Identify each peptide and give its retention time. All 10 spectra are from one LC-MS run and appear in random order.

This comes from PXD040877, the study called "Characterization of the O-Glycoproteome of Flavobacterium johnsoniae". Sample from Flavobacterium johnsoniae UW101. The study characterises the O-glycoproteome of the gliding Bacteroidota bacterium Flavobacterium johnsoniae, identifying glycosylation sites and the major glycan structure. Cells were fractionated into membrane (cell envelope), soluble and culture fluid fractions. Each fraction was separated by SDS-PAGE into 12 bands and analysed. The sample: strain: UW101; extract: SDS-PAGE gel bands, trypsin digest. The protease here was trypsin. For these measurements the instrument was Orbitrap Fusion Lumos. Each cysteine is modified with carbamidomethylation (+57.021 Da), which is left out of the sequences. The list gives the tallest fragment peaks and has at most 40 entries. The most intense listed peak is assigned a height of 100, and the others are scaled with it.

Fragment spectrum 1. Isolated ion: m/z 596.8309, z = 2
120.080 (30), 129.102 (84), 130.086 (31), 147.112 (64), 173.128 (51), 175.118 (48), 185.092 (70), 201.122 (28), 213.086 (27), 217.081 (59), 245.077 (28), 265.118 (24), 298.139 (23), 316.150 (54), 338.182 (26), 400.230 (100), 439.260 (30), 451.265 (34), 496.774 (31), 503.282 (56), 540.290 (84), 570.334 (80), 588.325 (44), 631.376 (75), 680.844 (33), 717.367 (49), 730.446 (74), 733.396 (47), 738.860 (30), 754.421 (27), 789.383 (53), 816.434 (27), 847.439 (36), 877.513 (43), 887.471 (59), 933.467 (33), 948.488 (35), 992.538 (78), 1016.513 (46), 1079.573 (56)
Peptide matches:
  LSDFVKDQLK (99%)
Fragment assignments: imm. F = 120.080 | y1-H2O = 129.102 | y1-NH3 = 130.086 | y1 = 147.112 | a2 = 173.128 | b2 = 201.122 | b3-H2O = 298.139 | b3 = 316.150 | y7^2 = 439.260 | y8^2 = 496.774 | y4 = 503.282 | y9^2 = 540.290 | y5 = 631.376 | y6 = 730.446 | y7 = 877.513 | b8 = 933.467 | y8 = 992.538 | y9 = 1079.573
Elution time: 29.6 minutes

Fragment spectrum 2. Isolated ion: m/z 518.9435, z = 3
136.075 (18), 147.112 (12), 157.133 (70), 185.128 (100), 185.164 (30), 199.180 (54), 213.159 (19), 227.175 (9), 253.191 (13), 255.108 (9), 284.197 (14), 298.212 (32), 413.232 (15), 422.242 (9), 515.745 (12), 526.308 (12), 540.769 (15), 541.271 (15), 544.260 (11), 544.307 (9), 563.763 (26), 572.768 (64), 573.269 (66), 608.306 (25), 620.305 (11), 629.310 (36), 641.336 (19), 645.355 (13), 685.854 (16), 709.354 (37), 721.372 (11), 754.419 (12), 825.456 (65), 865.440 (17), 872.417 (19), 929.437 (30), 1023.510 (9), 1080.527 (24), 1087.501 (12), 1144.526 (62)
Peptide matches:
  IALIGGTGYTGEM(+15.99)KK (99%)
Fragment assignments: imm. Y = 136.075 | y1 = 147.112 | a2 = 157.133 | b2 = 185.128 | internal LI-CO = 199.180 | internal LI = 227.175 | b3 = 298.212 | y3 = 422.242 | y9^2 = 515.745 | y11-CH4SO^2 = 540.769 | y11-CH4SO^2 isotope = 541.271 | y10^2 = 544.260 | y5-CH4SO = 544.307 | y11-H2O^2 = 563.763 | y11^2 = 572.768 | y11^2 isotope = 573.269 | y5 = 608.306 | y12-H2O^2 = 620.305 | y12^2 = 629.310 | y6-CH4SO = 645.355 | y13^2 = 685.854 | y6 = 709.354 | y14^2 = 721.372 | y8-CH4SO = 865.440 | y7 = 872.417 | y8 = 929.437 | y10-CH4SO = 1023.510 | y11-CH4SO = 1080.527 | y10 = 1087.501 | y11 = 1144.526
Probable co-eluting peptide: LVALDHITR, 2+, precursor 519.31. Ions: b2 = 213.159 | b3 = 284.197 | y4 = 526.308 | y5 = 641.336 | y6 = 754.419 | y7 = 825.456
Elution time: 29.6 minutes

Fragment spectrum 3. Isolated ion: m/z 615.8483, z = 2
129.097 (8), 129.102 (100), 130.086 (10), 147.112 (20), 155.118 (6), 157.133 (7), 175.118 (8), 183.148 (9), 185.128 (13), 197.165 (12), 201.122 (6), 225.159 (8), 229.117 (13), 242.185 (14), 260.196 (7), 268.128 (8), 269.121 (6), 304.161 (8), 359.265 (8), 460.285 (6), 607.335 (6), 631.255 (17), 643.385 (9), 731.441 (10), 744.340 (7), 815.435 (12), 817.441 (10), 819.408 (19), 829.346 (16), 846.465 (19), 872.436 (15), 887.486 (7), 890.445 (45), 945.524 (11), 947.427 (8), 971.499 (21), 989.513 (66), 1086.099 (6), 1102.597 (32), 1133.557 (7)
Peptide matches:
  KLVASEEDVIK (99%)
Fragment assignments: y1-H2O = 129.102 | y1-NH3 = 130.086 | y1 = 147.112 | b2-NH3 = 225.159 | b2 = 242.185 | y2 = 260.196 | y3 = 359.265 | precursor-NH3^2 = 607.335 | y7 = 819.408 | b8 = 872.436 | y8 = 890.445 | b9 = 971.499 | y9 = 989.513 | y10 = 1102.597
Elution time: 27.3 minutes

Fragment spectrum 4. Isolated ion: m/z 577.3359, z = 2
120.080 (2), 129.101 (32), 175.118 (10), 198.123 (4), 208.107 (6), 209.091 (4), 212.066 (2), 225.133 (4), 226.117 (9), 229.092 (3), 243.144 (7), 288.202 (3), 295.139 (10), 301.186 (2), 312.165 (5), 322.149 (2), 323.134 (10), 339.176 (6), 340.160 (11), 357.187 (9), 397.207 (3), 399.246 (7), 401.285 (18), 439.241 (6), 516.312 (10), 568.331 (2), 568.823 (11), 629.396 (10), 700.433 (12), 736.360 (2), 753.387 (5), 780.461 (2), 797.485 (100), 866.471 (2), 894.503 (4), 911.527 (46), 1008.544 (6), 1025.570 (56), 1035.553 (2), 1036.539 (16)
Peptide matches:
  KNNPALDILR (99%)
Fragment assignments: y1 = 175.118 | b2-H2O = 225.133 | b2-NH3 = 226.117 | internal NN = 229.092 | b2 = 243.144 | y2 = 288.202 | b3-H2O = 339.176 | b3-NH3 = 340.160 | b3 = 357.187 | internal PALD = 397.207 | y7^2 = 399.246 | y3 = 401.285 | y4 = 516.312 | precursor-H2O^2 = 568.331 | precursor-NH3^2 = 568.823 | y5 = 629.396 | y6 = 700.433 | b7-NH3 = 736.360 | b7 = 753.387 | y7-NH3 = 780.461 | y7 = 797.485 | b8 = 866.471 | y8-NH3 = 894.503 | y8 = 911.527 | y9-NH3 = 1008.544 | y9 = 1025.570
Elution time: 30.5 minutes

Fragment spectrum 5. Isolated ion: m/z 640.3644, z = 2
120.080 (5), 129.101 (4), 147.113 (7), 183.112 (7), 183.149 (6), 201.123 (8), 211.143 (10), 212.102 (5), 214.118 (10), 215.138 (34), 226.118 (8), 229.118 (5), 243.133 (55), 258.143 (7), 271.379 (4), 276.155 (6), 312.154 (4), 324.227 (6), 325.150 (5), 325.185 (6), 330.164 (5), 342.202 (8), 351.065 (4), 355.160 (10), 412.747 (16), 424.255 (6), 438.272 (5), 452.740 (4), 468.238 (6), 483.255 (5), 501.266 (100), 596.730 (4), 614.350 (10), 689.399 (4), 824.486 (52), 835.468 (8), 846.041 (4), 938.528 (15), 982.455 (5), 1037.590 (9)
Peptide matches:
  IEVNPLIPQEK (99%)
Fragment assignments: y1-H2O = 129.101 | y1 = 147.113 | internal PL-CO = 183.149 | internal EV-CO = 201.123 | internal PL = 211.143 | internal NP = 212.102 | internal VN = 214.118 | a2 = 215.138 | internal PQ = 226.118 | internal EV = 229.118 | b2 = 243.133 | y2-H2O = 258.143 | y2 = 276.155 | internal PLI = 324.227 | internal NPL = 325.185 | b3 = 342.202 | internal PQE = 355.160 | y7^2 = 412.747 | internal VNPL = 424.255 | internal NPLI = 438.272 | y4-H2O = 483.255 | y4 = 501.266 | y5 = 614.350 | y7 = 824.486 | y8 = 938.528 | y9 = 1037.590
Elution time: 37.5 minutes

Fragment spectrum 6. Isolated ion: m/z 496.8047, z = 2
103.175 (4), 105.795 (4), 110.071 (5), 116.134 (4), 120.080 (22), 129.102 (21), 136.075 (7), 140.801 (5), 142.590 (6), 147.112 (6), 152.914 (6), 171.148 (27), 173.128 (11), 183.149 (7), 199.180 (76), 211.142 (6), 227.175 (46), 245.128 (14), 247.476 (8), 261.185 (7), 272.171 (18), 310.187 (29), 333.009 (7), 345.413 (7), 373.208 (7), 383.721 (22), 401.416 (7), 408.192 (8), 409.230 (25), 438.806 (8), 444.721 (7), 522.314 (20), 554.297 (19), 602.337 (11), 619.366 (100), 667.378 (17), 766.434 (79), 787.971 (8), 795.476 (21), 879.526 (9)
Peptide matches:
  IIFPIHPR (99%)
Fragment assignments: imm. H = 110.071 | imm. F = 120.080 | internal PI-CO = 183.149 | a2 = 199.180 | internal PI = 211.142 | b2 = 227.175 | internal FP = 245.128 | y2 = 272.171 | y5^2 = 310.187 | y6^2 = 383.721 | y3 = 409.230 | y4 = 522.314 | y5-NH3 = 602.337 | y5 = 619.366 | y6 = 766.434 | y7 = 879.526
Elution time: 32.3 minutes

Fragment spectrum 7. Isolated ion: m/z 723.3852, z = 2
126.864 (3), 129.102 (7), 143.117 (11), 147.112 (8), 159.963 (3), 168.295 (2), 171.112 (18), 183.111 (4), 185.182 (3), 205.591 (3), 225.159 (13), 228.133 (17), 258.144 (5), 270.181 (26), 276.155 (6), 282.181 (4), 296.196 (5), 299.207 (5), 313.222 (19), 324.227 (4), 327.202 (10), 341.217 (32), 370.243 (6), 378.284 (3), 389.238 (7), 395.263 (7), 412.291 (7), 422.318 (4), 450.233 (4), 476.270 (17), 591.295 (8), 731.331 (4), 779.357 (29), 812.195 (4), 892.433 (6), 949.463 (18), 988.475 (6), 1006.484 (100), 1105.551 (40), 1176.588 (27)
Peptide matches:
  LGVAVGGLGMDSLEK (99%)
Fragment assignments: y1-H2O = 129.102 | a2 = 143.117 | y1 = 147.112 | b2 = 171.112 | internal GVA = 228.133 | y2-H2O = 258.144 | b3 = 270.181 | y2 = 276.155 | a4 = 313.222 | internal GVAV = 327.202 | b4 = 341.217 | y3 = 389.238 | y4 = 476.270 | y5 = 591.295 | y7 = 779.357 | y8 = 892.433 | y9 = 949.463 | y10-H2O = 988.475 | y10 = 1006.484 | y11 = 1105.551 | y12 = 1176.588
Elution time: 42.5 minutes

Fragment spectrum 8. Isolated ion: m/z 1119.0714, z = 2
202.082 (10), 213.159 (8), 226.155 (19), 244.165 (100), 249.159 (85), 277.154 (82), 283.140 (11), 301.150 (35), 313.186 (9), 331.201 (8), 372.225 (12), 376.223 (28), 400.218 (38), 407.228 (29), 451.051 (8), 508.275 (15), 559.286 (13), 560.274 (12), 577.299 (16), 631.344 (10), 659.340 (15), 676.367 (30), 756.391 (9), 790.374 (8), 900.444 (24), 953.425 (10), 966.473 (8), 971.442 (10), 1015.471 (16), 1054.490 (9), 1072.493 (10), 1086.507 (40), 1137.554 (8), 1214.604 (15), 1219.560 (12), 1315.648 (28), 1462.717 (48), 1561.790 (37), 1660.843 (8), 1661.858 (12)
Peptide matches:
  YIVSNVVFTKADGSTFTYPK (99%)
Fragment assignments: internal SN = 202.082 | internal IV = 213.159 | y2-H2O = 226.155 | y2 = 244.165 | a2 = 249.159 | b2 = 277.154 | internal VSN-H2O = 283.140 | internal VSN = 301.150 | internal NVV = 313.186 | b3 = 376.223 | internal VSNV = 400.218 | y3 = 407.228 | y4 = 508.275 | b5-H2O = 559.286 | b5-NH3 = 560.274 | b5 = 577.299 | b6-NH3 = 659.340 | b6 = 676.367 | y6 = 756.391 | y8 = 900.444 | y9 = 1015.471 | y10 = 1086.507 | y11 = 1214.604 | y12 = 1315.648 | y13 = 1462.717 | y14 = 1561.790 | y15 = 1660.843 | y15 isotope = 1661.858
Elution time: 40.5 minutes

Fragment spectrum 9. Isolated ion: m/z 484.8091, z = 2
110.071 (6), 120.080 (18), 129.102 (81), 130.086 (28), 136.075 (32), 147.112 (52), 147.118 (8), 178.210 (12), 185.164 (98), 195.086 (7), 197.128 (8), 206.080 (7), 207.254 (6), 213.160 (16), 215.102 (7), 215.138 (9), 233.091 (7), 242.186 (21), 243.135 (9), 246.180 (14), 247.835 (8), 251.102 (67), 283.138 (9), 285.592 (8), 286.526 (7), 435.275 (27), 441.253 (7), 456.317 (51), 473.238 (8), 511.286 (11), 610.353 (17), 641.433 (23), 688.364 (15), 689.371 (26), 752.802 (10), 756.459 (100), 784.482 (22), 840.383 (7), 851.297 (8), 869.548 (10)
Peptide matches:
  VIDGKPLVK (99%)
Fragment assignments: y1-H2O = 129.102 | y1-NH3 = 130.086 | y1 = 147.112 | a2 = 185.164 | b2 = 213.160 | y2 = 246.180 | y8^2 = 435.275 | y4 = 456.317 | b6 = 610.353 | y6 = 641.433 | y7 = 756.459 | y8 = 869.548
Elution time: 23.8 minutes

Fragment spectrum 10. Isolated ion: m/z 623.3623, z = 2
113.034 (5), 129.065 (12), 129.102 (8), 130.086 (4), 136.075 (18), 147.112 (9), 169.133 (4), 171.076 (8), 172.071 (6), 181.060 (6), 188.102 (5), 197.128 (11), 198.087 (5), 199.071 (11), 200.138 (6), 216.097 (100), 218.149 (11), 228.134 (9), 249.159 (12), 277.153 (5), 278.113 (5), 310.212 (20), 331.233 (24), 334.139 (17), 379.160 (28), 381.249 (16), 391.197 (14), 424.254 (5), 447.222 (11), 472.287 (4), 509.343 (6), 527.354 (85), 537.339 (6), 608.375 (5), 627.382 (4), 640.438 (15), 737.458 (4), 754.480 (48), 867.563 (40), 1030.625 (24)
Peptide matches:
  TNYLNIPVLAK (99%)
Fragment assignments: y1-H2O = 129.102 | y1-NH3 = 130.086 | imm. Y = 136.075 | y1 = 147.112 | internal PV-CO = 169.133 | a2 = 188.102 | internal PV = 197.128 | b2-H2O = 198.087 | b2-NH3 = 199.071 | y2-H2O = 200.138 | b2 = 216.097 | y2 = 218.149 | internal LN = 228.134 | internal YL-CO = 249.159 | internal YL = 277.153 | internal NY = 278.113 | internal IPV = 310.212 | y3 = 331.233 | b3 = 379.160 | internal PVLA = 381.249 | internal NYL = 391.197 | internal NIPV = 424.254 | y5 = 527.354 | y6 = 640.438 | y7-NH3 = 737.458 | y7 = 754.480 | y8 = 867.563 | y9 = 1030.625
Elution time: 43.1 minutes